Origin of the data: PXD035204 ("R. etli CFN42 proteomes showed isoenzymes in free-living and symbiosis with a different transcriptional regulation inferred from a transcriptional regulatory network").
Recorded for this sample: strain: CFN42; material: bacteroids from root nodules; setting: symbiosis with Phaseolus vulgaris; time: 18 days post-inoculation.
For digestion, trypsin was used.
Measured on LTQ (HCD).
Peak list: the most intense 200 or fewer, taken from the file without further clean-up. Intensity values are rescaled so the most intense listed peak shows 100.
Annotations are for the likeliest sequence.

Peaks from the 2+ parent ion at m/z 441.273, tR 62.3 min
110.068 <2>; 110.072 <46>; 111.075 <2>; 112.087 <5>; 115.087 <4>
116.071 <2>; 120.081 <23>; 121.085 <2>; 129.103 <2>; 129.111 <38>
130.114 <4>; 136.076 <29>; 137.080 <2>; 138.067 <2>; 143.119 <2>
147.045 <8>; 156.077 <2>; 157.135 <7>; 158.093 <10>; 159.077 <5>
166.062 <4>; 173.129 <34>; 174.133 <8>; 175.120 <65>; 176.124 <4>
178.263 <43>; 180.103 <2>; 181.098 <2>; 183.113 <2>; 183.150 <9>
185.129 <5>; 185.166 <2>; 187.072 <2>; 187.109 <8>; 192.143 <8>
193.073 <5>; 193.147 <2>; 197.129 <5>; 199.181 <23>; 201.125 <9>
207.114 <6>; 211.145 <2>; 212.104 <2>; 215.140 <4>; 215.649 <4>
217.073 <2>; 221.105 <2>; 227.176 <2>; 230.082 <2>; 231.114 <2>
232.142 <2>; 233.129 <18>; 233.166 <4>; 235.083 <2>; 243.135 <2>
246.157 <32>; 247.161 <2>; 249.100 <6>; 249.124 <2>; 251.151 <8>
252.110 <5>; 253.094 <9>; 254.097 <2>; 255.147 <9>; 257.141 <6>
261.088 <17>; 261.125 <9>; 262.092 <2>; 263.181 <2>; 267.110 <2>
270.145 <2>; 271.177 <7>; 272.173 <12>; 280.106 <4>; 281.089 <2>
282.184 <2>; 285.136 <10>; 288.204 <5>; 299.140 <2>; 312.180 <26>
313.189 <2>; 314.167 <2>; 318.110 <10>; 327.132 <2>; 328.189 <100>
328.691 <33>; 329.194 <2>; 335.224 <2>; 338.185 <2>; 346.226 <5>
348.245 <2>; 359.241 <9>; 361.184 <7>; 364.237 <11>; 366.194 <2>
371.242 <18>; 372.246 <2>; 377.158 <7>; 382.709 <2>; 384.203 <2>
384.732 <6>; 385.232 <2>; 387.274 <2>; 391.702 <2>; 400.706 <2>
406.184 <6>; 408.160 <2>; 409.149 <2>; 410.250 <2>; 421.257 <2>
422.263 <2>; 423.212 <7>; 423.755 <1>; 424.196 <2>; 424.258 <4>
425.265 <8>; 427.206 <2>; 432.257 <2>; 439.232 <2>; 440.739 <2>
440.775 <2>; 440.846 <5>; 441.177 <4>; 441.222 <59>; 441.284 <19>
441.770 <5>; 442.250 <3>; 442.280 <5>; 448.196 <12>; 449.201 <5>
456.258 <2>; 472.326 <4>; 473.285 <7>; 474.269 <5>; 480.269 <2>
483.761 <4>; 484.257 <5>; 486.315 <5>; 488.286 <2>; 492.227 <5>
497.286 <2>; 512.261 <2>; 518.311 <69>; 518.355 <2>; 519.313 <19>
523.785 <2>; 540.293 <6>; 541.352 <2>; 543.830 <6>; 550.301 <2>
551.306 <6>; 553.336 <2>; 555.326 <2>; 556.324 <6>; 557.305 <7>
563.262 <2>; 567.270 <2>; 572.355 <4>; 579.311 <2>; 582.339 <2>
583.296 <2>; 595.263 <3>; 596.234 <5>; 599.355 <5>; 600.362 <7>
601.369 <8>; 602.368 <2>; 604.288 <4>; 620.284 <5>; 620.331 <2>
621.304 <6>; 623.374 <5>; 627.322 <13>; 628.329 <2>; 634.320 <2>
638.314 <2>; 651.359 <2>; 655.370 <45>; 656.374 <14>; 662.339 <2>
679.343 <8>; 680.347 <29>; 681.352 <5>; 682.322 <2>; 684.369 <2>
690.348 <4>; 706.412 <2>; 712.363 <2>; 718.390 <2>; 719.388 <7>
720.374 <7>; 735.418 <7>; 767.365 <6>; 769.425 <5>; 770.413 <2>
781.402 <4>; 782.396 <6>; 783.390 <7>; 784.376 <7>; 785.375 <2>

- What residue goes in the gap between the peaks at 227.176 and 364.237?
  The residue mass of histidine (H) is 137.059, which matches the gap of 137.061.

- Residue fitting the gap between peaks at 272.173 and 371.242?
  With a residue mass of 99.068, valine (V) matches the gap of 99.069.

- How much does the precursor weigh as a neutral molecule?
  880.531 Da, calculated as (m/z − 1.00728) × 2.

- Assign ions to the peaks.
  175.12 [y1 +R], 272.17 [y2 +P], 371.24 [y3 +V], 518.31 [y4 +F], 655.37 [y5 +H], 328.19 [y5^2], 384.73 [y6^2 +I], 227.18 [b2 +LI], 364.24 [b3 +H], 158.09 [y1-NH3], 255.15 [y2-NH3], 346.23 [b3-H2O], 199.18 [a2], 384.20 [internal HFV], 497.29 [internal IHFV], 110.07 [immonium H], 112.09 [immonium R-NH3], 120.08 [immonium F], 111.08 [immonium H isotope], 121.09 [immonium F isotope], 176.12 [y1 isotope], 328.69 [y5^2 isotope], 329.19 [y5^2 2nd isotope], 372.25 [y3 isotope], 385.23 [y6^2 isotope], 519.31 [y4 isotope], 656.37 [y5 isotope]

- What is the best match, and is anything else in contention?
  LIHFVPR
Confidence in the match: 0.99

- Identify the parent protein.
  Nitrogenase iron protein (nifH, P00462), residues 208 to 214 (shared; other genes: 2).

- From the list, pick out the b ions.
  b2 and b3.

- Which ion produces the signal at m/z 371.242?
  m/z 371.242 is labelled y3, which refers to the last 3 residues (VPR), charge 1+.

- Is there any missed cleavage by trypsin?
  Count: 0.